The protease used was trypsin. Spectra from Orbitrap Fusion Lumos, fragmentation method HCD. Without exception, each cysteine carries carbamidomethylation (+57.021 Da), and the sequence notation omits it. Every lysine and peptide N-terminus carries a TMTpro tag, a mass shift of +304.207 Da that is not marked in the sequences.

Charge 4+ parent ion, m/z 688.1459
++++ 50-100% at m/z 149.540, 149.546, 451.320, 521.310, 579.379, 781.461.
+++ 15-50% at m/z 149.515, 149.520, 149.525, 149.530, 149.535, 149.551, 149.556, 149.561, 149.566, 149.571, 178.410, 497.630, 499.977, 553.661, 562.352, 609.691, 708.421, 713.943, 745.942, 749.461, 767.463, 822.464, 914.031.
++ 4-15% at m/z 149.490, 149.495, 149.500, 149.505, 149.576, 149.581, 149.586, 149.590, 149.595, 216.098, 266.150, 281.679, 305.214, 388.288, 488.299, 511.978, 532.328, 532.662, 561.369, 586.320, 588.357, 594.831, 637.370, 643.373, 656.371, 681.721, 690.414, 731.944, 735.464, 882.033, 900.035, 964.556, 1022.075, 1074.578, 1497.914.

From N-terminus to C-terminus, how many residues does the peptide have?
17 amino acid residues.

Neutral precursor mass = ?
2748.554 Da. Working: subtract the proton mass 1.00728 from the m/z, then multiply by 4.

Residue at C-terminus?
Residue: lysine (K).

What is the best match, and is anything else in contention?
RKPPAM(+15.99)GQAPPATNEQK (0.99)

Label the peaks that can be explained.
{"b9^2": 781.46, "y1": 451.32, "b9^3": 521.31, "y2": 579.38, "b10^3": 553.66, "b8^2": 745.94, "y2-NH3": 562.35, "y3": 708.42, "b12^2": 914.03, "b12^3": 609.69, "b8^3": 497.63, "y4": 822.46, "y8^2": 594.83, "intact tag": 305.21, "int PPA": 266.15, "int TN": 216.10, "y8-NH3^2": 586.32, "y3-H2O": 690.41, "b13^3": 643.37, "b9-CH4SO": 1497.91, "y2-NH3^2": 281.68, "b13^2": 964.56, "y7-NH3": 1074.58, "y2-H2O": 561.37}

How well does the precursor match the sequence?
Calculated m/z: 688.1454; error: +0.7 ppm.

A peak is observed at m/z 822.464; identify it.
For m/z 822.464, the assignment is y4: the last 4 residues (NEQK), charge 1+.

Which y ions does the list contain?
y1, y2, y3, y4 and y8.